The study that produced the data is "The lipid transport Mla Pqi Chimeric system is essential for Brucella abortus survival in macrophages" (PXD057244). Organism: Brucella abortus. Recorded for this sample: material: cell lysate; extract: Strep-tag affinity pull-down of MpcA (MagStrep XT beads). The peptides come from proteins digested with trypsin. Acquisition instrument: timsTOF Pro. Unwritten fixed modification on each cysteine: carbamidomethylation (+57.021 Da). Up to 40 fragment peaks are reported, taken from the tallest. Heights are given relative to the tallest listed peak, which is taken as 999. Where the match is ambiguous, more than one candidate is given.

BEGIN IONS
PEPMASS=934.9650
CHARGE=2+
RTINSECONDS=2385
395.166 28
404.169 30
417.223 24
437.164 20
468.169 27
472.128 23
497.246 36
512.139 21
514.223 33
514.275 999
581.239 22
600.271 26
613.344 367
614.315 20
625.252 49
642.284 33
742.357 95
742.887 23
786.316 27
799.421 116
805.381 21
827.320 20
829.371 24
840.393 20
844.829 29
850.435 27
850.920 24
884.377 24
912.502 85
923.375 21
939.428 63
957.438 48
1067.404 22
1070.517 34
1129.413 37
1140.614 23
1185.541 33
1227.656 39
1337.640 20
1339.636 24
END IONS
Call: AVNDNGASDILWVPGANR - 90%
Mods: none
Monoisotopic mass: 1867.9177 Da
Precursor error: -1.2 ppm
Share of listed intensity explained: 75%
Bond coverage: 8 of 17
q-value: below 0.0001
Protein match: Corrinoid adenosyltransferase (BruAb1_1951, Q57AS9)
Organism: Brucella abortus
Neutral mass: 1867.915 Da
Ions assigned:
mz,ion
417.223,y(4)
497.246,y(5)-NH3
514.223,b(5)
514.275,y(5)
613.344,y(6)
625.252,b(7)-NH3
642.284,b(7)
799.421,y(7)
827.320,b(9)-NH3
912.502,y(8)
939.428,b(10)-H2O
957.438,b(10)
1070.517,b(11)
1140.614,y(10)
1227.656,y(11)
1337.640,b(13)-H2O